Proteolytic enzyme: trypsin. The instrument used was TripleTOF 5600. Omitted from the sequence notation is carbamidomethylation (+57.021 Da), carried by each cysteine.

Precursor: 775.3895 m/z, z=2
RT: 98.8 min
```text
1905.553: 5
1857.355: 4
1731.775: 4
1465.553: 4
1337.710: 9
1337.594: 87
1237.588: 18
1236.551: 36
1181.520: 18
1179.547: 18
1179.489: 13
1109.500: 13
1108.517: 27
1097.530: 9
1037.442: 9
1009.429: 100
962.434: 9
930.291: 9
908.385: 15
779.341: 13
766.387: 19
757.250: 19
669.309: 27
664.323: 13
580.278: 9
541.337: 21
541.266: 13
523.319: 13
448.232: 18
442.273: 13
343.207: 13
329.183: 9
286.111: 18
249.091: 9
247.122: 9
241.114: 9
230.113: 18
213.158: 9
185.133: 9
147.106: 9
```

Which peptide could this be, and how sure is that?
IVTGAVTEDSESVDK
Confidence: highly likely

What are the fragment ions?
mz,ion
213.158,b2
230.113,int TGA
329.183,int VTGA
442.273,b5
448.232,y4
523.319,b6-H2O
541.337,b6
664.323,y6
669.309,y13++
766.387,prec-H2O++
779.341,y7
908.385,y8
1009.429,y9
1108.517,y10
1179.547,y11
1236.551,y12
1337.594,y13

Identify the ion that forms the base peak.
At m/z 1009.429 the ion is y9, which denotes the last 9 residues (TEDSESVDK), charge 1+.

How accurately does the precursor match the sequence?
Taking 775.3832 as the calculated m/z, the error equals +8.1 ppm.

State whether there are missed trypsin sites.
It has none.

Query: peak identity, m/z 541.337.
The peak at m/z 541.337 is assigned to b6, which represents the first 6 residues (IVTGAV), charge 1+.